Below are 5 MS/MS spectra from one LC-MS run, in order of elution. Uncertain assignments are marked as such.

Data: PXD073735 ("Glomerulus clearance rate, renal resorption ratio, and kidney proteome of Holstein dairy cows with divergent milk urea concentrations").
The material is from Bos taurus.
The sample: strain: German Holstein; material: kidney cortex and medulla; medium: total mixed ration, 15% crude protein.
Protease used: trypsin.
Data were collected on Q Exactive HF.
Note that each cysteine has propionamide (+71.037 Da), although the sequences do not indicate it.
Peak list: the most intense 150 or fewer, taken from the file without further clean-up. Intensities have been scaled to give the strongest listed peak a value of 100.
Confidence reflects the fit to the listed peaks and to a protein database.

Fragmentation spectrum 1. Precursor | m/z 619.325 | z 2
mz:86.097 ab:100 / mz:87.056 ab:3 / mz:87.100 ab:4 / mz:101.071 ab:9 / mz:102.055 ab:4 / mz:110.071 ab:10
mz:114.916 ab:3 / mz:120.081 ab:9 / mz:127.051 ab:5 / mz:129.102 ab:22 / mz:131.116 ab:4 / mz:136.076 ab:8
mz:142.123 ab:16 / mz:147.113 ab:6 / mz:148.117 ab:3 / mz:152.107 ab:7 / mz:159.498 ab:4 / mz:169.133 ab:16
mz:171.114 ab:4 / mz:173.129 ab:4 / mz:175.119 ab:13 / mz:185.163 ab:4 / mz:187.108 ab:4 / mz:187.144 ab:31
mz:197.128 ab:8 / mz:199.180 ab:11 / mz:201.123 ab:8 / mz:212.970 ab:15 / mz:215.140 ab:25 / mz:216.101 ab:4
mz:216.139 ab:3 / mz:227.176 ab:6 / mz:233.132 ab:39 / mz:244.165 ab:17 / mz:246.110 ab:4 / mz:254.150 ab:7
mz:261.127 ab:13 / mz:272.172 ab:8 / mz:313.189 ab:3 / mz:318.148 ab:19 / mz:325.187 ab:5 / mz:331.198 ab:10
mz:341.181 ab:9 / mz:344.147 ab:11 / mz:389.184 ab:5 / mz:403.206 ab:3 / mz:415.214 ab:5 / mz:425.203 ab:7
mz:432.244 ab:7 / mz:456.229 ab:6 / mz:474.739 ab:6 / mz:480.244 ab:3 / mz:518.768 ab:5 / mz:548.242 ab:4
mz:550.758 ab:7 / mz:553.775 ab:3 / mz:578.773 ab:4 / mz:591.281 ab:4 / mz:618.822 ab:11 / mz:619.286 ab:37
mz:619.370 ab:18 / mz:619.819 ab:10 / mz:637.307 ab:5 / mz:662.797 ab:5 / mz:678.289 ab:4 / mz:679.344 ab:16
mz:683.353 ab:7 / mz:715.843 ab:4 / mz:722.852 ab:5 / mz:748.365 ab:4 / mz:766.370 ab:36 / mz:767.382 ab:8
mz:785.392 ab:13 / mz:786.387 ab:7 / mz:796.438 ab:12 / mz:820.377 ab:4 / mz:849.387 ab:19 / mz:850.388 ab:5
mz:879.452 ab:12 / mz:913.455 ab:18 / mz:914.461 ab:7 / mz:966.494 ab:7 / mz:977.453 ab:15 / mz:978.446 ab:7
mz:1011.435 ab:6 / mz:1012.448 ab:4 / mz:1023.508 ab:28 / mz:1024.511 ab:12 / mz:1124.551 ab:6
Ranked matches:
1) LTGSLSGW(kyn)TSPK | fairly confident, 90%
Matched intensity: 43%
Bonds covered: 10 of 11
Source protein: Aconitate hydratase, mitochondrial (ACO2, P20004)
Annotation:
86.097  immonium L/I
766.370  y7
187.144  a2
1023.508  y10
215.140  b2
129.102  y1-H2O
244.165  y2
679.344  y6
1024.511  y10 isotope
879.452  y8
331.198  y3
341.181  b4-H2O
197.128  b2-H2O
201.123  internal SL
432.244  y4
254.150  b3-H2O
966.494  y9
147.113  y1
474.739  y9-H2O++
1124.551  y11
415.214  y4-NH3
173.129  internal SL-CO
246.110  internal TGS
87.100  immonium L/I isotope
748.365  y7-H2O
313.189  y3-H2O
553.775  y11-H2O++

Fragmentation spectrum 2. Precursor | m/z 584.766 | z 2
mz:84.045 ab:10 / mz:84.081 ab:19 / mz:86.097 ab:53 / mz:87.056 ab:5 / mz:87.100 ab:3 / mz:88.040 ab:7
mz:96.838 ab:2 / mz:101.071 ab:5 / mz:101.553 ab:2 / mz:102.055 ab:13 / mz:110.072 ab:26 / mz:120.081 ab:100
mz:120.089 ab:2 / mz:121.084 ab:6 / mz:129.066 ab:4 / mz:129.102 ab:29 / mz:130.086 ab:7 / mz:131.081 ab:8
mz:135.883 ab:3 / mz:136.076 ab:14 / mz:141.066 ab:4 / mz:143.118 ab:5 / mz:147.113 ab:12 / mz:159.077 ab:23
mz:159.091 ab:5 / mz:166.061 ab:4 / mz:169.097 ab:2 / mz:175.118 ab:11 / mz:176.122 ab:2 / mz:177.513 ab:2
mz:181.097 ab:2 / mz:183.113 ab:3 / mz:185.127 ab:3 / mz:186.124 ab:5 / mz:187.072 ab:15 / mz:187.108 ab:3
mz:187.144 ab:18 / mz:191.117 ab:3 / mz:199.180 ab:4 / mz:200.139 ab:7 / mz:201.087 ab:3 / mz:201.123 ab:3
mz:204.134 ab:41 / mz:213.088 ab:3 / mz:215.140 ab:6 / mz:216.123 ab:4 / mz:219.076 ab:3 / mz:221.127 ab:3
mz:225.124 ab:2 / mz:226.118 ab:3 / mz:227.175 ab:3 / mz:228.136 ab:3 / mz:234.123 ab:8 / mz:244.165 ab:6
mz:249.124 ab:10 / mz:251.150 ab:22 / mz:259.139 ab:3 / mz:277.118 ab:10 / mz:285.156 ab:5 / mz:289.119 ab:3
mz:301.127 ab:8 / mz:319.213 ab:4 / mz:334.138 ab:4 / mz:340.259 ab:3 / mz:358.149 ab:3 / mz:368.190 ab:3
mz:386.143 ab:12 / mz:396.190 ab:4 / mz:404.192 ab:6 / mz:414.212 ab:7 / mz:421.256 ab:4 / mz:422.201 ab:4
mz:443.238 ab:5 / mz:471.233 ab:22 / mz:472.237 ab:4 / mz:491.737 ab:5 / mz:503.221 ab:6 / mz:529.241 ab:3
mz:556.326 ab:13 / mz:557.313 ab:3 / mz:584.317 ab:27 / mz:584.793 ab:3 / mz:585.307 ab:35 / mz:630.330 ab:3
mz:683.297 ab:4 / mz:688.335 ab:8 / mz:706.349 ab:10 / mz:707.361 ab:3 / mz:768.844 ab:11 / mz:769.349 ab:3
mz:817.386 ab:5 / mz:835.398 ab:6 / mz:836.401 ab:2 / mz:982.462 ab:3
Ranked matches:
1) DAFENGLW(diox)GK | fairly confident, 90%
Matched intensity: 49%
Bonds covered: 6 of 9
Source protein: 10-formyltetrahydrofolate dehydrogenase (ALDH1L1, E1BMG9)
Annotation:
120.081  immonium F
86.097  immonium L/I
204.134  y2
129.102  y1-H2O
159.077  a2
84.081  immonium K-NH3
187.072  b2
102.055  immonium E
147.113  y1
84.045  immonium E-H2O
706.349  y6
130.086  y1-NH3
88.040  a1
121.084  immonium F isotope
835.398  y7
404.192  y3-H2O
503.221  internal NGLW(diox)
87.056  immonium N
817.386  y7-H2O
159.091  immonium W
285.156  internal NGL
186.124  y2-H2O
491.737  y8++
422.201  y3
334.138  b3
982.462  y8
187.108  y2-NH3
87.100  immonium L/I isotope
836.401  y7 isotope

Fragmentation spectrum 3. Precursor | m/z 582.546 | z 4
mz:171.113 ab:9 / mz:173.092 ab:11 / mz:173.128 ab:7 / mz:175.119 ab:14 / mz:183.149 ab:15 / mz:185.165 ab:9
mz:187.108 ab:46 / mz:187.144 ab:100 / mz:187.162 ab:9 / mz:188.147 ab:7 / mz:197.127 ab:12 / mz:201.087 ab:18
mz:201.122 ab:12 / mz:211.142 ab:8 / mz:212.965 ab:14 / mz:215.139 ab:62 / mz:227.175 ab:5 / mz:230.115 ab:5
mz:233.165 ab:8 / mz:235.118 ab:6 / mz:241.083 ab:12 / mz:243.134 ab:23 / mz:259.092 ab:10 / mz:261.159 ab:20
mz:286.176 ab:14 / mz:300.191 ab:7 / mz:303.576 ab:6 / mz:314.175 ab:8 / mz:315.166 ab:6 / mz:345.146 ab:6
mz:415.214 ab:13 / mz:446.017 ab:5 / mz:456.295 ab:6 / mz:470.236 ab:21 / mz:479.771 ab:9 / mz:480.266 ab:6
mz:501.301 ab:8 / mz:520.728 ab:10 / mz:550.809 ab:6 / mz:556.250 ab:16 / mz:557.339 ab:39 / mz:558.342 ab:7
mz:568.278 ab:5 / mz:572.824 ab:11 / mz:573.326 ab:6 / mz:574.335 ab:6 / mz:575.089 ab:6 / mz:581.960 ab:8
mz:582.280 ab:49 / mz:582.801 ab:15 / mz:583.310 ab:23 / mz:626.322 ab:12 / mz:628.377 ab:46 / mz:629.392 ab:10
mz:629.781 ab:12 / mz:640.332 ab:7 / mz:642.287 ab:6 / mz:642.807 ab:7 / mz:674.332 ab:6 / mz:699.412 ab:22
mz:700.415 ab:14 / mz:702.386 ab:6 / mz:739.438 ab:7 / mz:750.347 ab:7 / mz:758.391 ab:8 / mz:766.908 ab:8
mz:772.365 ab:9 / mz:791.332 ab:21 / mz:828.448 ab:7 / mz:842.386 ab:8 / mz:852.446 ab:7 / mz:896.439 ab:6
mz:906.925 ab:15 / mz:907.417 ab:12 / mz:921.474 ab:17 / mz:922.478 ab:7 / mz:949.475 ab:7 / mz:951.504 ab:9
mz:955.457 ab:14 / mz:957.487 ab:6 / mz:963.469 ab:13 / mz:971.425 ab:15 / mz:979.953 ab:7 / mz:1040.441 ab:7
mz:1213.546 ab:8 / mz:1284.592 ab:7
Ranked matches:
1) TLAEINANRADAEEEAATRIPA isolated at M+1 | leaning, 80%
2) TLAEIN(deam)ANRADAEEEAATRIPA | doubtful, 10%
3) TLAEINAN(deam)RADAEEEAATRIPA | doubtful, 10%
Either deamidation, or the instrument picked a heavier isotope.
Source protein: Cytoplasmic dynein 1 intermediate chain 2 (DYNC1I2, Q0III3)
Annotation, taking the likeliest candidate:
187.144  a2
215.139  b2
628.377  y6
187.108  y2
557.339  y5
699.412  y7
286.176  b3
700.415  y7 isotope
415.214  b4
197.127  b2-H2O
828.448  y8
188.147  a2 isotope
558.342  y5 isotope
300.191  y3
957.487  y9
456.295  y4

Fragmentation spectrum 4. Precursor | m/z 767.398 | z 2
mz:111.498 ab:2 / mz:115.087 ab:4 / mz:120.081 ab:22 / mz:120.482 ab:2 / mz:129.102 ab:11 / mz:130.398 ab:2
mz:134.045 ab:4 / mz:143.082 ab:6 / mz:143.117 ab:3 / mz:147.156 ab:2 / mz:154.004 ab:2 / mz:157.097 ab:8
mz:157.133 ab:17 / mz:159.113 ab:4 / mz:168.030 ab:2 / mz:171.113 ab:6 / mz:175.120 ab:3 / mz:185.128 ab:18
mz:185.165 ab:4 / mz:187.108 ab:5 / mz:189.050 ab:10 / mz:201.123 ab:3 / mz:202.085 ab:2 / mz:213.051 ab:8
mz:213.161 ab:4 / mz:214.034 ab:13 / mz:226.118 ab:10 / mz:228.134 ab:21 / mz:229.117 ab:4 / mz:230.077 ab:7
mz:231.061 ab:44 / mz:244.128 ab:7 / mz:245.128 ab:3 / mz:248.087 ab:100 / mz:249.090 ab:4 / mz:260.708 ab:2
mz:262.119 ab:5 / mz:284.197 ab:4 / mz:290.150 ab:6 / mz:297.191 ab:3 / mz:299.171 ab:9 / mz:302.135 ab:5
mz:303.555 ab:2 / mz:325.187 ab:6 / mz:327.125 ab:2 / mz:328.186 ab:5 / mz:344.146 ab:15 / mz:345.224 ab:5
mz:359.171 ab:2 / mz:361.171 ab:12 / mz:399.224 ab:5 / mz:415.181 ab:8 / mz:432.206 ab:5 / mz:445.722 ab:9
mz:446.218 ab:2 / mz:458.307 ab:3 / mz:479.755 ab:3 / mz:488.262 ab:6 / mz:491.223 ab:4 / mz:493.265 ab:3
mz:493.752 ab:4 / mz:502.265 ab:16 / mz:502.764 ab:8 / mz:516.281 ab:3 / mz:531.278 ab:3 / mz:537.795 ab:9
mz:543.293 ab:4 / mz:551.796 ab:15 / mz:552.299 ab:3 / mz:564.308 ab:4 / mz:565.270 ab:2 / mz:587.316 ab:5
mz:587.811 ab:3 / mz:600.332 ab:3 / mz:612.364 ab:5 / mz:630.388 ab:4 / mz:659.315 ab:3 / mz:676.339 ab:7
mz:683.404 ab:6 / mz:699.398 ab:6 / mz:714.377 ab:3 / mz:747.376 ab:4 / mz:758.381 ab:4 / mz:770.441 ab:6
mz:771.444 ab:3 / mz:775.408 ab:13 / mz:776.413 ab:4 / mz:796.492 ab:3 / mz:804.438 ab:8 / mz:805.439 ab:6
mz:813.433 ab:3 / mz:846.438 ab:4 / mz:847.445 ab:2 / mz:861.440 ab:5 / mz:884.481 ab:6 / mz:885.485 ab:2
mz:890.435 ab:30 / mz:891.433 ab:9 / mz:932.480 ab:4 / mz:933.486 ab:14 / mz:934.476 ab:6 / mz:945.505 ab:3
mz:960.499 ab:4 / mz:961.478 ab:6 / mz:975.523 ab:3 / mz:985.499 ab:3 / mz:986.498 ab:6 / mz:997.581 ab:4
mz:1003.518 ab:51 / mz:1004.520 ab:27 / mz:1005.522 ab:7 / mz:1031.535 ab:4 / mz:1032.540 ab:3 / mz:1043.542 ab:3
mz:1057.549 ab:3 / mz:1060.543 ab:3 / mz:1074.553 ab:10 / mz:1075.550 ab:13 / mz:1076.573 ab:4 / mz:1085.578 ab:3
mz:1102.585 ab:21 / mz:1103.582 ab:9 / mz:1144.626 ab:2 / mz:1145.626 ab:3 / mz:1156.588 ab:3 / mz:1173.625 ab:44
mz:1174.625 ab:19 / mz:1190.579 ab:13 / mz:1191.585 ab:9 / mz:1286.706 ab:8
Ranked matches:
1) AAFNSGKVDIVAIND | confident, 99%
Matched intensity: 65%
Bonds covered: 11 of 14
Annotation:
248.087  y2
1003.518  b10
231.061  y2-NH3
1173.625  b12
890.435  b9
1004.520  b10 isotope
120.081  immonium F
228.134  internal IN
1102.585  b11
1174.625  b12 isotope
185.128  internal AI
157.133  internal AI-CO
502.265  b10++
344.146  y3-NH3
551.796  b11++
775.408  b8
361.171  y3
891.433  b9 isotope
299.171  internal AIN
445.722  b9++
1103.582  b11 isotope
415.181  y4-NH3
1286.706  b13
502.764  b10++ isotope
676.339  b7
1005.522  b10 2nd isotope
230.077  y2-H2O
290.150  b3
986.498  b10-NH3
171.113  internal VA
143.082  b2
328.186  internal VDI
262.119  internal FN
399.224  internal DIVA
432.206  y4
587.316  b12++
776.413  b8 isotope
284.197  internal IVA
115.087  a2
491.223  b5
249.090  y2 isotope
213.161  internal IV
185.165  internal IV-CO
229.117  internal DI
493.752  b10-NH3++
134.045  y1
975.523  a10
1156.588  b12-NH3
201.123  internal DI-CO
531.278  y5
1145.626  a12
659.315  b7-NH3
985.499  b10-H2O
143.117  internal VA-CO
552.299  b11++ isotope

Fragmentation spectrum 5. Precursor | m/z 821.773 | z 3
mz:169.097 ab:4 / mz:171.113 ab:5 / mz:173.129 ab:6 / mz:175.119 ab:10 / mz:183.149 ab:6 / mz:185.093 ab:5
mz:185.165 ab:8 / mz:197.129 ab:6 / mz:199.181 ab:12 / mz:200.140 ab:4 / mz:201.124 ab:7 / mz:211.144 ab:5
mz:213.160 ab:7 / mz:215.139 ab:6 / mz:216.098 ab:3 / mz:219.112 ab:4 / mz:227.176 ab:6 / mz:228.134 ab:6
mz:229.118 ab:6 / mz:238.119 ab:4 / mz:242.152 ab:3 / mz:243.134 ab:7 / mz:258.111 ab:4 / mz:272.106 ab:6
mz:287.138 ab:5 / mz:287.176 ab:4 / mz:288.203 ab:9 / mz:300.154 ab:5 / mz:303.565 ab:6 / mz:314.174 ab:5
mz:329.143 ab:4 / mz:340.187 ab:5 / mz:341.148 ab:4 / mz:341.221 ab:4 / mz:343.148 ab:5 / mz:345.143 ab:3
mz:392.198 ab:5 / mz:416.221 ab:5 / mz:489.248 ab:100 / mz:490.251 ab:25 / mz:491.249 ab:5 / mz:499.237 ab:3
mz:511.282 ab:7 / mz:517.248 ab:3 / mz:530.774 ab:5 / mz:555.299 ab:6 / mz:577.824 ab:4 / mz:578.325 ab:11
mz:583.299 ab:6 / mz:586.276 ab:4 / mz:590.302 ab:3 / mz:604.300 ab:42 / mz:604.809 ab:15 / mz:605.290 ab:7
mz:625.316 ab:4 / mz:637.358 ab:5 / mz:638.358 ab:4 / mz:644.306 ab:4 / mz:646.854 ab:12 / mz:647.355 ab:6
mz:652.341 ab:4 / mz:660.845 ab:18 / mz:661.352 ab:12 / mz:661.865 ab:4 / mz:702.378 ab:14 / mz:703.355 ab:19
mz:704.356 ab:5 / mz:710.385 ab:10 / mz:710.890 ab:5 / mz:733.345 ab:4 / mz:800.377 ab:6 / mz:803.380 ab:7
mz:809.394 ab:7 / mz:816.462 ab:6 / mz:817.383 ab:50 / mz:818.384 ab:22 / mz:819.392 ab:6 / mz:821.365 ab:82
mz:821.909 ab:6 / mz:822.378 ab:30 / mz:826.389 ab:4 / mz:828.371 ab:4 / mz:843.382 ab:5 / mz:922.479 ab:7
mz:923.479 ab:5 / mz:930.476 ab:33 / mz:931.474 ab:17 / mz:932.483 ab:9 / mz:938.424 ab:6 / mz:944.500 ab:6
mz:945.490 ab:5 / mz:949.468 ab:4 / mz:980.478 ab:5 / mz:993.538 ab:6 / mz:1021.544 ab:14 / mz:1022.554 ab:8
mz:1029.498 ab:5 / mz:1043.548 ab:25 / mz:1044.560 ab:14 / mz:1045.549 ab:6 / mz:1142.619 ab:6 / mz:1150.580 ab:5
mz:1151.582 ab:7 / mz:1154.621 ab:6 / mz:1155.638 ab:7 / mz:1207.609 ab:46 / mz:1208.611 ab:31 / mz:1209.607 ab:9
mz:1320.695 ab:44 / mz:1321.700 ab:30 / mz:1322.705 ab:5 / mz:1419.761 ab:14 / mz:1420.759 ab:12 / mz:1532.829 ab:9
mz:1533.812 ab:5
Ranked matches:
1) FALNHPELVEGLVLINVDPCAK isolated at M+1 | confident, 99%
Matched intensity: 66%
Bonds covered: 14 of 21
Source protein: Protein NDRG3 (NDRG3, A7MB28)
Annotation:
489.248  y4
817.383  y7
1207.609  b11
1320.695  b12
604.300  b11++
930.476  y8
1208.611  b11 isotope
1321.700  b12 isotope
1043.548  y9
490.251  y4 isotope
818.384  y7 isotope
703.355  y6
660.845  b12++
931.474  y8 isotope
1044.560  y9 isotope
1021.544  b9
1419.761  b13
199.181  internal LI-CO
1420.759  b13 isotope
661.352  b12++ isotope
710.385  b13++
1532.829  b14
932.483  y8 2nd isotope
1209.607  b11 2nd isotope
185.165  internal LV-CO
1022.554  b9 isotope
1151.582  b10 isotope
922.479  b8
213.160  internal LV
809.394  b7
511.282  b9++
201.124  y2-NH3
243.134  internal EL
229.118  internal VE
215.139  internal EL-CO
227.176  internal LI
1142.619  y10
272.106  internal PC
228.134  internal LN
583.299  b5
819.392  y7 2nd isotope
555.299  a5
923.479  b8 isotope
710.890  b13++ isotope
1322.705  b12 2nd isotope
1150.580  b10
171.113  internal GL
340.187  internal PEL
392.198  y3
300.154  internal EGL
704.356  y6 isotope
491.249  y4 2nd isotope
625.316  internal PELVEG
219.112  b2
329.143  internal NVD
652.341  b12-NH3++
200.140  y2-H2O
341.221  internal LIN